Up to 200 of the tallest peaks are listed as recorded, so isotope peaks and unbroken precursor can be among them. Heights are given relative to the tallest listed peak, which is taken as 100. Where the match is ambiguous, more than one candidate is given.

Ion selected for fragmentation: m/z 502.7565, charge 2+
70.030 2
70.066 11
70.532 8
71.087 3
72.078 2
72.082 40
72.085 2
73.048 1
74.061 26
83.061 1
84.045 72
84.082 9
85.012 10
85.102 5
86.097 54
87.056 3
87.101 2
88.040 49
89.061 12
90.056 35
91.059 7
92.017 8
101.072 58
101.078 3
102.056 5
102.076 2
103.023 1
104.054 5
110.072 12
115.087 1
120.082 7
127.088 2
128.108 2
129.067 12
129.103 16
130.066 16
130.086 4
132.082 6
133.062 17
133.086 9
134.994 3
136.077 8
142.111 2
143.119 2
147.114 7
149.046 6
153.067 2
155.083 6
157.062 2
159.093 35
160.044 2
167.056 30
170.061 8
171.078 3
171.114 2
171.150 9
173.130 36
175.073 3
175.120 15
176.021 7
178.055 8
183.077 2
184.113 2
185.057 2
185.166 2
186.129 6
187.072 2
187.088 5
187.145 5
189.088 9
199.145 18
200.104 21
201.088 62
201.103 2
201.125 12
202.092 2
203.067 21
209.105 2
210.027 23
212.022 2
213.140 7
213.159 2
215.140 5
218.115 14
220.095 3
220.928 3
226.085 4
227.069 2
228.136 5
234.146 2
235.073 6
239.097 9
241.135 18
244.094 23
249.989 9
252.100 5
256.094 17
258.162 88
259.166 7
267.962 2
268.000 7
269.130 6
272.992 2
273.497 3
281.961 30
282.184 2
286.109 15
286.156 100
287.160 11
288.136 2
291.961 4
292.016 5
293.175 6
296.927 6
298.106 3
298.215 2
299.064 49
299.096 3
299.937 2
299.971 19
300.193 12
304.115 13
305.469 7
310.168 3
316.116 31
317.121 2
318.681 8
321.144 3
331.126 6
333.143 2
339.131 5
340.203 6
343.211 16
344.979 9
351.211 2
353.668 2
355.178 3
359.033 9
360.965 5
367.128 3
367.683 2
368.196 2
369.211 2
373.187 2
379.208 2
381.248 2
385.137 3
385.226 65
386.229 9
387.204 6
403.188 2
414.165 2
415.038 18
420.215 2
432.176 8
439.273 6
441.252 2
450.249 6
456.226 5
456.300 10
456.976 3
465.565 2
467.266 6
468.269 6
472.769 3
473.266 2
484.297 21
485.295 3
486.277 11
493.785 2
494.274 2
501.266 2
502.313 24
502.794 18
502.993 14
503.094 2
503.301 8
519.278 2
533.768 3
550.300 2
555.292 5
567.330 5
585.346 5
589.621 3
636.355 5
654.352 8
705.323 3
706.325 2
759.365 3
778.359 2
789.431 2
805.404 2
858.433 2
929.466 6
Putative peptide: WVVVTSDQA
Reliability: almost certain, 99%
Modified residues: none; Precursor mass error: +1.0 ppm; Intensity explained: 44%; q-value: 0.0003; Neutral mass: 1003.498 Da; Residues the ladder does not order: W1-V2
Peak labels:
72.082	imm(V)
74.061	imm(T)
84.045	imm(Q-NH3)
88.040	imm(D)
90.056	y1
91.059	y1 iso1
101.072	imm(Q)
102.076	imm(Q) iso1
159.093	imm(W)
200.104	y2-H2O
201.088	y2-NH3
202.092	y2-NH3 iso1
218.115	y2
258.162	a2
259.166	a2 iso1
282.184	internal VVT-H2O
286.109	internal TSD-H2O
286.156	b2
287.160	b2 iso1
298.215	internal VVV
300.193	internal VVT
304.115	internal TSD
316.116	y3-NH3
317.121	y3-NH3 iso1
331.126	internal SDQ
333.143	y3
385.226	b3
386.229	b3 iso1
403.188	internal VTSD
432.176	internal TSDQ
456.300	a4
484.297	b4
567.330	b5-H2O
585.346	b5

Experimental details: Digestion protease: trypsin. Note that the instrument was Q Exactive.